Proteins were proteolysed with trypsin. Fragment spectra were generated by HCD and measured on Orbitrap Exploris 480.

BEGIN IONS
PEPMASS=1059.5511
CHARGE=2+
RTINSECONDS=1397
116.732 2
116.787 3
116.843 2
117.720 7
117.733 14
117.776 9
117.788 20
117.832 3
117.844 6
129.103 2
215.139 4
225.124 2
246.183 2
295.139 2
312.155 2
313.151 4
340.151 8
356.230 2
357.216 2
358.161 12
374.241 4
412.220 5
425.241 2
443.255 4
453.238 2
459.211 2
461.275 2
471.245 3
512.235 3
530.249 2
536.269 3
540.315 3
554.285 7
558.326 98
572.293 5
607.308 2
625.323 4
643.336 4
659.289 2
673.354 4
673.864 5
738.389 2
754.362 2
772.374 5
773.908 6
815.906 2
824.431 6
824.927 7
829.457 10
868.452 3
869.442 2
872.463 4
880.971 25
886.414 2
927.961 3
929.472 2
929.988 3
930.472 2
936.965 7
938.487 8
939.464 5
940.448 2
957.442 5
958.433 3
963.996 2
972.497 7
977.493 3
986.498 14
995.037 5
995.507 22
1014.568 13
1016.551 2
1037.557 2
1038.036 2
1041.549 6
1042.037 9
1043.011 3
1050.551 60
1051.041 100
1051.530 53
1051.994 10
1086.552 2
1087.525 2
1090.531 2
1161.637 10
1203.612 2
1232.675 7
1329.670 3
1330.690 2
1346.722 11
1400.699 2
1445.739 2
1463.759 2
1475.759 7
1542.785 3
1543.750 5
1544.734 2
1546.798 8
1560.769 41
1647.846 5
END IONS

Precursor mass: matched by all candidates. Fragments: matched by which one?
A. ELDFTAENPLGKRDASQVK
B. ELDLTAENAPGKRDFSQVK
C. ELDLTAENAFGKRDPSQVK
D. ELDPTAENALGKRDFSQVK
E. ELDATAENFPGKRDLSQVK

Chosen: C (ELDLTAENAFGKRDPSQVK).

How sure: secure, 99%
Explained peaks: 246.183 y2, 374.241 y3, 461.275 y4, 558.326 y5, 673.354 y6, 829.457 y7, 1014.568 y9, 1161.637 y10, 1232.675 y11, 1346.722 y12, 673.864 y12++, 1475.759 y13, 738.389 y13++, 1546.798 y14, 773.908 y14++, 1647.846 y15, 824.431 y15++, 880.971 y16++, 938.487 y17++, 995.037 y18++, 358.161 b3, 471.245 b4, 572.293 b5, 643.336 b6, 772.374 b7, 886.414 b8, 957.442 b9, 1445.739 b13, 1560.769 b14, 936.965 b17++, 986.498 b18++, 129.103 y1-H2O, 356.230 y3-H2O, 357.216 y3-NH3, 443.255 y4-H2O, 540.315 y5-H2O, 1329.670 y12-NH3, 815.906 y15-NH3++, 872.463 y16-NH3++, 929.472 y17-H2O++, 225.124 b2-H2O, 340.151 b3-H2O, 453.238 b4-H2O, 554.285 b5-H2O, 625.323 b6-H2O, 754.362 b7-H2O, 1542.785 b14-H2O, 1543.750 b14-NH3, 927.961 b17-H2O++, 977.493 b18-H2O++, 215.139 a2, 1050.551 precursor-H2O++, 1051.041 precursor-NH3++, 295.139 PSQ-H2O internal, 313.151 PSQ internal, 412.220 PSQV internal, 824.927 y15++ 13C